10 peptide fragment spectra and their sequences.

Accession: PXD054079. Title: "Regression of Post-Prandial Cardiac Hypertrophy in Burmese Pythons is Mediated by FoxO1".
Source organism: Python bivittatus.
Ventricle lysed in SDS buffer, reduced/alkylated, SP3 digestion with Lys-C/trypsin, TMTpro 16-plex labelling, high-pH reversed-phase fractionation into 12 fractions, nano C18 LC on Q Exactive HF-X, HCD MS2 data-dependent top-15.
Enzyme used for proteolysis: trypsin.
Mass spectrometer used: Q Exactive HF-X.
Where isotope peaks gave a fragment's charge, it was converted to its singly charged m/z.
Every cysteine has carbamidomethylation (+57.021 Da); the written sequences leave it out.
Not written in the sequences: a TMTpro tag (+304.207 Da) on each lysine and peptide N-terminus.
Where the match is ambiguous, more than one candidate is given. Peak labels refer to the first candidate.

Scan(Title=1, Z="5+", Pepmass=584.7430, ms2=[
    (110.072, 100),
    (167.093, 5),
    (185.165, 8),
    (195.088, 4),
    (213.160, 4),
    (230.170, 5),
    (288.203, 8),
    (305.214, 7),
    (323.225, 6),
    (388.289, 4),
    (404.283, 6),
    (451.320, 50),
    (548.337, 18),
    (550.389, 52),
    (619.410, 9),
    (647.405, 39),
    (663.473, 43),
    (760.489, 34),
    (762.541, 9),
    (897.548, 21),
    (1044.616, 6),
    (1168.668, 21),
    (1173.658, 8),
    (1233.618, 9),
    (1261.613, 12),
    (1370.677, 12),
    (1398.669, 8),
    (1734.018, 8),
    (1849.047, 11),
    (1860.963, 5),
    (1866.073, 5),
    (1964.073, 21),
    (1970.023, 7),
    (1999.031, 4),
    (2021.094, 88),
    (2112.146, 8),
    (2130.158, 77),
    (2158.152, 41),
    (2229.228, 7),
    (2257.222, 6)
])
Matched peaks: 110.072 (immonium H), 2021.094 (b13), 2130.158 (a14), 550.389 (y2), 451.320 (y1), 663.473 (y3), 2158.152 (b14), 647.405 (b4), 760.489 (b5), 1964.073 (b12), 1168.668 (y8-H2O), 897.548 (b6), 548.337 (b3), 1849.047 (b11), 762.541 (y4), 619.410 (a4), 1173.658 (b8), 1734.018 (b10), 185.165 (int VI-CO), 305.214 (whole tag), 2229.228 (a15), 404.283 (b1), 1044.616 (b7), 2257.222 (b15), 167.093 (int GH-CO), 213.160 (int VI), 195.088 (int GH)
Top candidate: VSGVIHFEQKDDGHVLVK [99%]
Chemical formula: C114[13C]21H218N28[15N]6O36; Monoisotopic mass: 2918.6800 Da; Explained intensity: 88%; Source protein: Superoxide dismutase [Cu-Zn] (SOD1, A0A9F2QB32)

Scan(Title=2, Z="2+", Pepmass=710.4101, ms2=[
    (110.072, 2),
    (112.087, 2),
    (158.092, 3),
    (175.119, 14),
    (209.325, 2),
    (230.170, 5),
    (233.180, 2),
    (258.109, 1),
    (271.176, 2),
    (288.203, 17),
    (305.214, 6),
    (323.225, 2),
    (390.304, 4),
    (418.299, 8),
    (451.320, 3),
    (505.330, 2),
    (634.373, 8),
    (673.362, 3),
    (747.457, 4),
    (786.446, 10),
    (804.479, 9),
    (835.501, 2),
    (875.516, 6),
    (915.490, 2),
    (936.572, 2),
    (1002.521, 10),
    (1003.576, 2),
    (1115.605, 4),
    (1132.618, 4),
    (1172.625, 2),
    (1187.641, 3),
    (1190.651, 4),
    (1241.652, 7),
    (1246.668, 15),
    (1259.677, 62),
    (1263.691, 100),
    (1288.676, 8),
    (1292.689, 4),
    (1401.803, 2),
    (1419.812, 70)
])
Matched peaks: 1419.812 (prec), 288.203 (y2), 175.119 (y1), 1002.521 (y9), 786.446 (y7), 804.479 (b5), 634.373 (b3), 418.299 (b1), 875.516 (b6), 305.214 (whole tag), 390.304 (a1), 1132.618 (b8), 747.457 (b4), 673.362 (y6), 158.092 (y1-NH3), 271.176 (y2-NH3), 915.490 (y8), 1003.576 (b7), 112.087 (immonium R-NH3), 505.330 (b2)
Top candidate: LSELGAQELR [99%]
Chemical formula: C55[13C]7H107N15[15N]2O20; Monoisotopic mass: 1418.8054 Da; Explained intensity: 45%; Source protein: Cilia- and flagella-associated protein 36 (CFAP36, A0A9F2R1T7)

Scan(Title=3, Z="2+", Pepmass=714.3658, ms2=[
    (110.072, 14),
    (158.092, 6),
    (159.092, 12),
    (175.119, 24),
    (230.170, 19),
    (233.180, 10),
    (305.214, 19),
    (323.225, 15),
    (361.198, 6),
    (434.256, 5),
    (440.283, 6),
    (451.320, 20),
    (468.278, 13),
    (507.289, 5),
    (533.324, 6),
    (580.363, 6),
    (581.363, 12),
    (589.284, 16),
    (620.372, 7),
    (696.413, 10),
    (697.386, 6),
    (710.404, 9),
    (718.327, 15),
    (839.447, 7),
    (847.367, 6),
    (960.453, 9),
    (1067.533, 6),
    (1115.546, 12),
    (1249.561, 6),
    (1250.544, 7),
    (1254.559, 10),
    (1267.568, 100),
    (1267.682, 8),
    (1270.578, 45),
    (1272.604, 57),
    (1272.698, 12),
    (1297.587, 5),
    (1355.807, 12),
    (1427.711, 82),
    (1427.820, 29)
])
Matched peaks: 1427.711 (prec), 175.119 (y1), 305.214 (whole tag), 589.284 (y4), 718.327 (y5), 468.278 (b1), 159.092 (immonium W), 581.363 (b2), 960.453 (y7), 710.404 (b3), 839.447 (b4), 1067.533 (b6), 158.092 (y1-NH3), 440.283 (a1), 361.198 (y2), 847.367 (y6)
Top candidate: YIEENNWR [99%]
Chemical formula: C58[13C]7H95N15[15N]2O19; Monoisotopic mass: 1426.7166 Da; Explained intensity: 37%; Source protein: ubiquitinyl hydrolase 1 (USP28, A0A9F3QSL9)

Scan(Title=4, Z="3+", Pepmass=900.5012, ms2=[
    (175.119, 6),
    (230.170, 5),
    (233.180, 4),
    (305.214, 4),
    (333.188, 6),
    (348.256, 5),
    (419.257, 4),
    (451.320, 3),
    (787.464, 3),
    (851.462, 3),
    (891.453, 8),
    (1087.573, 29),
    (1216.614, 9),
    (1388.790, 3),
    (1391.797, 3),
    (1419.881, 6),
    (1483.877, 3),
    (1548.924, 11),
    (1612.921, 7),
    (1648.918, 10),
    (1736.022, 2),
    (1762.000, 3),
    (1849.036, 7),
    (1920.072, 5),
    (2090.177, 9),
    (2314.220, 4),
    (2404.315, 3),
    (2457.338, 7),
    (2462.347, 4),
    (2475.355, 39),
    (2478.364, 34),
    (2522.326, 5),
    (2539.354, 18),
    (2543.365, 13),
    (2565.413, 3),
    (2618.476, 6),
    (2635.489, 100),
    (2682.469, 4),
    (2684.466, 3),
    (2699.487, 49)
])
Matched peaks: 2699.487 (prec), 1087.573 (y11), 1548.924 (b9-CH4SO), 1648.918 (y13), 1216.614 (y12), 891.453 (y9), 1612.921 (b9), 1849.036 (y15), 1419.881 (b8-CH4SO), 333.188 (y3), 175.119 (y1), 1920.072 (y16), 419.257 (b1), 305.214 (whole tag), 1762.000 (y14), 1483.877 (b8), 851.462 (b5), 787.464 (b5-CH4SO)
Top candidate: NTM[Oxidation]LASLKEPVSSAALESAR [99%]
Chemical formula: C103[13C]14H201N27[15N]4O38S; Monoisotopic mass: 2698.4821 Da; Explained intensity: 38%; Source protein: von Willebrand factor A domain-containing protein 7-like (LOC112541839, A0A9F5J7N9)

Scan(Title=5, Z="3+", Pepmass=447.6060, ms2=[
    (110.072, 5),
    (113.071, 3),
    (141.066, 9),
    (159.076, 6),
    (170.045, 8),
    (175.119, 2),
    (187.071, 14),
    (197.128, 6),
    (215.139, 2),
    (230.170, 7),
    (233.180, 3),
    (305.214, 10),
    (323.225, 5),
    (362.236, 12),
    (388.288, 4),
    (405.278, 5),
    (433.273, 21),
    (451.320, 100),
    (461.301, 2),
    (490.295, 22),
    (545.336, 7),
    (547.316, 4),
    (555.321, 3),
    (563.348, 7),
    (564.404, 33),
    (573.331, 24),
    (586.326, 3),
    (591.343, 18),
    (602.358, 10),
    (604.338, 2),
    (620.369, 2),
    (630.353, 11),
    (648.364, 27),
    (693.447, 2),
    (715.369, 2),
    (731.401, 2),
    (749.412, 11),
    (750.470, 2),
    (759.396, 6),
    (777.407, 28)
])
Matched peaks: 451.320 (y1), 564.404 (y2), 777.407 (b6), 648.364 (b5), 573.331 (b4-H2O), 490.295 (b3), 433.273 (b2), 591.343 (b4), 187.071 (int GE), 362.236 (b1), 630.353 (b5-H2O), 749.412 (a6), 305.214 (whole tag), 141.066 (int GT-H2O), 563.348 (a4), 759.396 (b6-H2O), 159.076 (int GT), 405.278 (a2), 750.470 (y4), 693.447 (y3), 620.369 (a5)
Top candidate: GAGTGELK [99%]
Chemical formula: C46[13C]14H103N11[15N]4O18; Monoisotopic mass: 1339.7957 Da; Explained intensity: 82%; Source protein: Filamin-C (FLNC, A0A9F5IMK9)

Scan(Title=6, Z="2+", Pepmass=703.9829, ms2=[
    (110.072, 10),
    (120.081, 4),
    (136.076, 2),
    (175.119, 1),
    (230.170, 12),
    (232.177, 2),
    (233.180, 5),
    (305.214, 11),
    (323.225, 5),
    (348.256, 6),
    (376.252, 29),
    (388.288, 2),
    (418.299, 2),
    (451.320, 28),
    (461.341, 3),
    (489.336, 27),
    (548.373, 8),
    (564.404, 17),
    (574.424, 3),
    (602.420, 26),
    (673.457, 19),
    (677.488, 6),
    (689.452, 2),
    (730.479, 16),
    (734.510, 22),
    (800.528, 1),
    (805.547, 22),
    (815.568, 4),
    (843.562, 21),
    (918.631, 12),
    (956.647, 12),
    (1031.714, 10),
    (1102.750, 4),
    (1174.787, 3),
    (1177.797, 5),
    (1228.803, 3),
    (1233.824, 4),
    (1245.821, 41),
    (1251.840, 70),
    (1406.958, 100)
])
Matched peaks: 1406.958 (prec), 376.252 (b1), 451.320 (y1), 489.336 (b2), 602.420 (b3), 734.510 (y4), 805.547 (y5), 843.562 (b6), 673.457 (b4), 564.404 (y2), 730.479 (b5), 918.631 (y6), 956.647 (b7), 305.214 (whole tag), 1031.714 (y7), 348.256 (a1), 677.488 (y3), 815.568 (a6), 461.341 (a2), 574.424 (a3)
Top candidate: ALLAGLLK [99%]
Chemical formula: C54[13C]14H121N11[15N]4O15; Monoisotopic mass: 1405.9518 Da; Explained intensity: 68%; Source protein: non-specific serine/threonine protein kinase (AKT2, A0A9F2WIY6)

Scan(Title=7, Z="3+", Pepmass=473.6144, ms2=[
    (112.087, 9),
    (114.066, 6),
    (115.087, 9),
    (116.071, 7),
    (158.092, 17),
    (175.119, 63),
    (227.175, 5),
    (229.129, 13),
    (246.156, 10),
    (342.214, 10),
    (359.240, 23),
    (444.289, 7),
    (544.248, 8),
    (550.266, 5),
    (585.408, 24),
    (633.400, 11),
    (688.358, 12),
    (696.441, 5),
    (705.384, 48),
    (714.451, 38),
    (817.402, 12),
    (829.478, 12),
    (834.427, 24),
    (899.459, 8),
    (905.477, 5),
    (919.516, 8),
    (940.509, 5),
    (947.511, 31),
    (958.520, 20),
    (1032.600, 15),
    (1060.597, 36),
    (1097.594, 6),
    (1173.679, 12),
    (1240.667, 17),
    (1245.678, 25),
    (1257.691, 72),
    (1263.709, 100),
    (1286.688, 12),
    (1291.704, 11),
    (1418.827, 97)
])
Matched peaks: 1418.827 (prec), 175.119 (y1), 705.384 (b3), 714.451 (y6), 1060.597 (b6), 947.511 (b5), 585.408 (y5), 834.427 (b4), 359.240 (y3), 958.520 (y8), 158.092 (y1-NH3), 1032.600 (a6), 229.129 (y2-NH3), 829.478 (y7), 1173.679 (b7), 688.358 (b3-NH3), 817.402 (b4-NH3), 246.156 (y2), 342.214 (y3-NH3), 112.087 (immonium R-NH3), 919.516 (a5), 940.509 (y8-H2O), 696.441 (y6-H2O), 227.175 (int LI)
Top candidate: REDELILAR [99%]
Chemical formula: C55[13C]7H108N16[15N]2O19; Monoisotopic mass: 1417.8214 Da; Explained intensity: 64%; Source protein: Complement C3 (C3, A0A9F2KVZ1)

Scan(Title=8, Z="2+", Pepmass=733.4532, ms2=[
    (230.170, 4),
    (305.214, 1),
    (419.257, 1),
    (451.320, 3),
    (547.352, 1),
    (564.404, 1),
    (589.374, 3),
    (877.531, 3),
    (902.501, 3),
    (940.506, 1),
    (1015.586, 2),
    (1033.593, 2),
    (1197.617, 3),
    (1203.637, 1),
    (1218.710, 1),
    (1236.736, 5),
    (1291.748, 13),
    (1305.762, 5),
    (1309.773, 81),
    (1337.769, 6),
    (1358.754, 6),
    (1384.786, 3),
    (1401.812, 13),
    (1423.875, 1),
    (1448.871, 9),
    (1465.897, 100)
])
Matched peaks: 1465.897 (prec), 877.531 (y5), 589.374 (b2), 451.320 (y1), 902.501 (b5), 1015.586 (b6), 305.214 (whole tag), 564.404 (y2)
Top candidate: QRPSEIK [90%]
Chemical formula: C52[13C]14H114N14[15N]4O18; Monoisotopic mass: 1464.8910 Da; Explained intensity: 42%; Source protein: Keratin, type I cytoskeletal 16 (KRT16, P08779)

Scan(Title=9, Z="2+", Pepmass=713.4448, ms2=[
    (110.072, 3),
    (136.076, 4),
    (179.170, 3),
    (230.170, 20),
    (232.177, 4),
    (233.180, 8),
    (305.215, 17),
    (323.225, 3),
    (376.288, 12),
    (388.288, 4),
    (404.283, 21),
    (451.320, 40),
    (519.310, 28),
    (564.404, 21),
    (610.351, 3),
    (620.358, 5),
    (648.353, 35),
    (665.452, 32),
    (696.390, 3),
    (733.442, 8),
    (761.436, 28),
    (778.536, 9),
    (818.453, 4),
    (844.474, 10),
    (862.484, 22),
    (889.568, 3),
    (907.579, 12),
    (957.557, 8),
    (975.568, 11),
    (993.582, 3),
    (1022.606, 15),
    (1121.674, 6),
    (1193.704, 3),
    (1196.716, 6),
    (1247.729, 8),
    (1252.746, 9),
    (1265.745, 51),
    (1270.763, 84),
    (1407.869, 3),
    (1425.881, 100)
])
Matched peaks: 1425.881 (prec), 451.320 (y1), 648.353 (b3), 665.452 (y3), 761.436 (b4), 519.310 (b2), 862.484 (b5), 564.404 (y2), 404.283 (b1), 305.215 (whole tag), 1022.606 (y6), 907.579 (y5), 376.288 (a1), 975.568 (b6), 844.474 (b5-H2O), 778.536 (y4), 733.442 (a4), 957.557 (b6-H2O), 620.358 (a3), 889.568 (y5-H2O)
Top candidate: VDEITLK [99%]
Chemical formula: C52[13C]14H114N10[15N]4O19; Monoisotopic mass: 1424.8736 Da; Explained intensity: 65%; Source protein: Endoglin (ENG, A0A9F2R3E2)

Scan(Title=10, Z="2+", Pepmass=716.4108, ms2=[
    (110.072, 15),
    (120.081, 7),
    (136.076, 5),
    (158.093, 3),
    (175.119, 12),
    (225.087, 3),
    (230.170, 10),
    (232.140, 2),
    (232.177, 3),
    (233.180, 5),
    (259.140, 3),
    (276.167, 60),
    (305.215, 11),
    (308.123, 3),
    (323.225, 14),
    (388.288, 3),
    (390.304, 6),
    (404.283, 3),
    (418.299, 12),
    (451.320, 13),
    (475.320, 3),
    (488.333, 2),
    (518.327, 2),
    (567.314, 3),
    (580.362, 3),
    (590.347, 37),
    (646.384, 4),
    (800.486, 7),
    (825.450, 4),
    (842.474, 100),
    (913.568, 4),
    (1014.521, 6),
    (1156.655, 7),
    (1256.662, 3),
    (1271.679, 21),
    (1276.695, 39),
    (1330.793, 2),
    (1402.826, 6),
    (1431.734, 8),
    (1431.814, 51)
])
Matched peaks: 842.474 (y7), 276.167 (y2), 1431.814 (prec), 590.347 (b3), 418.299 (b1), 175.119 (y1), 305.215 (whole tag), 1156.655 (b8), 800.486 (b5), 390.304 (a1), 1014.521 (y9), 825.450 (y7-NH3), 913.568 (b6), 567.314 (int PLLQD), 158.093 (y1-NH3), 475.320 (b2), 259.140 (y2-NH3)
Top candidate: IGDPLLQDTR [99%]
Chemical formula: C56[13C]7H107N15[15N]2O20; Monoisotopic mass: 1430.8054 Da; Explained intensity: 65%; Source protein: 4-trimethylaminobutyraldehyde dehydrogenase isoform X1 (ALDH9A1, A0A9F2WJ41)